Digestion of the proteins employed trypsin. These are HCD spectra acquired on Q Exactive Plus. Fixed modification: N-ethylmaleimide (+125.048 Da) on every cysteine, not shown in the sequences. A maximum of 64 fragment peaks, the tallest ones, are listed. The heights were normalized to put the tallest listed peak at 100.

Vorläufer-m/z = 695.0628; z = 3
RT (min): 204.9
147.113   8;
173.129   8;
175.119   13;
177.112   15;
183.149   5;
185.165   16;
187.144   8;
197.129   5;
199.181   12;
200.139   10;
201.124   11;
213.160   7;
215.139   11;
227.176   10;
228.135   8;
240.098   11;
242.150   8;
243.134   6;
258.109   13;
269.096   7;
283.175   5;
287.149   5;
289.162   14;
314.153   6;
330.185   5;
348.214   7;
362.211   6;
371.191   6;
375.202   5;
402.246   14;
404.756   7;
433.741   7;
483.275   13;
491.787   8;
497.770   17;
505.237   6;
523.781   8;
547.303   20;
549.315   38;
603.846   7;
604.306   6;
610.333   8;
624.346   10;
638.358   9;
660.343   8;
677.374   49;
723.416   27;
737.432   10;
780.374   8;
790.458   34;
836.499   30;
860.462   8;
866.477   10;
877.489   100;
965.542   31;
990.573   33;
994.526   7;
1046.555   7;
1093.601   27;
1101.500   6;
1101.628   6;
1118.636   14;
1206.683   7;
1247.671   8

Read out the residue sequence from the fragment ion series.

In neutral form, the 3+ precursor at m/z 695.0628 has a mass of 2082.167 Da.

y ladder (C-terminus first), start = water + proton (19.018):
y1 175.119: +156.101 = R
y2 289.162: +114.043 = N
y3 402.246: +113.084 = L/I
y4 549.315: +147.069 = F
y5 677.374: +128.059 = Q
y6 790.458: +113.084 = L/I
y7 877.489: +87.031 = S
y8 990.573: +113.084 = L/I
y9 1118.636: +128.063 = Q
y10 1247.671: +129.035 = E
MH+ exceeds the last y ion by 835.50, corresponding to residues not identified by this step

Here is the b series, read from the N-terminus and starting from a proton (1.007):
b2 197.129: +196.122 = a gap, perhaps P + V
b(n) 610.333: +413.204 = residues not identified by this step
b(n) 723.416: +113.083 = L/I
b(n) 836.499: +113.083 = L/I
b(n) 965.542: +129.043 = E
b(n) 1093.601: +128.059 = Q
b(n) 1206.683: +113.082 = L/I

The steps fix (196.122 Da)(413.204 Da)LLEQLSLQFLNR, where a mass stands for residues that they leave open. I and L are not distinguished.

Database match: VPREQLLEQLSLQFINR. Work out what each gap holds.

196.122: VP, 196.121 by calculation
413.204: REQ, 413.202 by calculation
The whole peptide comes to 2082.159 Da, against 2082.167 measured.

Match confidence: almost certain, 99%
Ions assigned: [(175.119, "y1"), (289.162, "y2"), (402.246, "y3"), (549.315, "y4"), (677.374, "y5"), (790.458, "y6"), (877.489, "y7"), (990.573, "y8"), (1118.636, "y9"), (1247.671, "y10"), (624.346, "y10++"), (737.432, "y12++"), (197.129, "b2"), (610.333, "b5"), (723.416, "b6"), (362.211, "b6++"), (836.499, "b7"), (965.542, "b8"), (483.275, "b8++"), (1093.601, "b9"), (547.303, "b9++"), (1206.683, "b10"), (603.846, "b10++"), (660.343, "y5-NH3"), (860.462, "y7-NH3"), (638.358, "b11-H2O++"), (173.129, "int LS-CO"), (199.181, "int LL-CO"), (200.139, "int IN-CO"), (201.124, "int LS"), (215.139, "int LE-CO"), (227.176, "int LL"), (228.135, "int IN"), (240.098, "int EQ-H2O"), (242.150, "int QL"), (243.134, "int LE"), (258.109, "int EQ"), (371.191, "int EQL"), (375.202, "int FIN")]